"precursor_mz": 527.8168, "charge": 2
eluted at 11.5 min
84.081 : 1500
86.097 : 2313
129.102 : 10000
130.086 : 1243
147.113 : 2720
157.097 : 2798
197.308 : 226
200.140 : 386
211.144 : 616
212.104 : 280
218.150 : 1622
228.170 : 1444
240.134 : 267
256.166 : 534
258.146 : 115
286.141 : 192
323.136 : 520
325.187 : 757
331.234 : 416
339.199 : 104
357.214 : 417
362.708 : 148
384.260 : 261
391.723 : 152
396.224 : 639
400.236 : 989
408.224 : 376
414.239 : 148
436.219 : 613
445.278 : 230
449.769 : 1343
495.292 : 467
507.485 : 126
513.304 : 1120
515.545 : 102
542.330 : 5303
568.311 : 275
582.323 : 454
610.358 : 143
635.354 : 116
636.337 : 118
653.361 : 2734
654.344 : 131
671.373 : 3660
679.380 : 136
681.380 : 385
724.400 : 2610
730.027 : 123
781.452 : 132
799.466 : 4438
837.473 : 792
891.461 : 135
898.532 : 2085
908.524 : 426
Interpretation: GVVKEPNLAK
Assignment confidence: 0.99
PTMs: none | Formula: C47H83N13O14 | Precursor error: +0.8 ppm | Explained intensity: 92% | Bond coverage: 8 of 9 | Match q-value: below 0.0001 | Species: Sordaria macrospora | Order not fixed by the main ion series: G1-V2
Annotation: 147.113 is y1 | 218.150 is y2 | 331.234 is y3 | 445.278 is y4 | 542.330 is y5 | 671.373 is y6 | 799.466 is y7 | 400.236 is y7^2+ | 898.532 is y8 | 449.769 is y8^2+ | 157.097 is b2 | 256.166 is b3 | 384.260 is b4 | 513.304 is b5 | 610.358 is b6 | 724.400 is b7 | 362.708 is b7^2+ | 837.473 is b8 | 908.524 is b9 | 130.086 is y1-NH3 | 200.140 is y2-H2O | 653.361 is y6-H2O | 654.344 is y6-NH3 | 781.452 is y7-H2O | 391.723 is y7-NH3^2+ | 495.292 is b5-H2O | 129.102 is a2 | 228.170 is a3 | 212.104 is int(PN) | 240.134 is int(KE-H2O) | 258.146 is int(KE) | 325.187 is int(PNL) | 357.214 is int(VKE) | 396.224 is int(PNLA) | 84.081 is imm(K-NH3) | 86.097 is imm(L/I)

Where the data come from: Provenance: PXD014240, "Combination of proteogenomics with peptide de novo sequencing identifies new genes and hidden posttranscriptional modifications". The specimen is from Sordaria macrospora. The sample: strain: R19027 (wild type); genotype: wild type; genome: PRJNA391581; material: mycelium; time: 7 days; medium: BMM liquid medium; method: trypsin digestion, pH 8. Digested with trypsin.